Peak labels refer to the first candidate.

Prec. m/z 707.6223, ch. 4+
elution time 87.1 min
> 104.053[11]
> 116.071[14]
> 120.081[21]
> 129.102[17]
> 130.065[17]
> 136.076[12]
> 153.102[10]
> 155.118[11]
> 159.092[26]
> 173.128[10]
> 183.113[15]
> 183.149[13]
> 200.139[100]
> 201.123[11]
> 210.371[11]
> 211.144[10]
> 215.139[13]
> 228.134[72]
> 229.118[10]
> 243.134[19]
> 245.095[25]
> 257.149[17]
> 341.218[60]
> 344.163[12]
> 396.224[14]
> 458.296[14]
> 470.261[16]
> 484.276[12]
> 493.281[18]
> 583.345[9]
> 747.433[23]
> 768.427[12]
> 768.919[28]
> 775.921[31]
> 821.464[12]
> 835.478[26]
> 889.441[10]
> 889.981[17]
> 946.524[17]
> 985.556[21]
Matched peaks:
104.053,imm(M)
120.081,imm(F)
129.102,y1-H2O
159.092,imm(W)
458.296,y4
484.276,y9-H2O(2+)
493.281,y9(2+)
747.433,y14(2+)
889.441,b8
985.556,y9
Leading candidate: KFQAGELDWAGMPLGQLPTESLPTLK (prob. 60%)

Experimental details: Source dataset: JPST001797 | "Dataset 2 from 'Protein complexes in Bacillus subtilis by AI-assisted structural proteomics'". The sample originates from Bacillus subtilis subsp. subtilis str. 168. Experimental condition: strain: 168; material: cell debris (insoluble fraction); treatment: in-cell crosslinking with DSSO; fraction: SCX 4, SEC 7. Enzymatic digestion was performed using trypsin. Instrument: Q Exactive HF.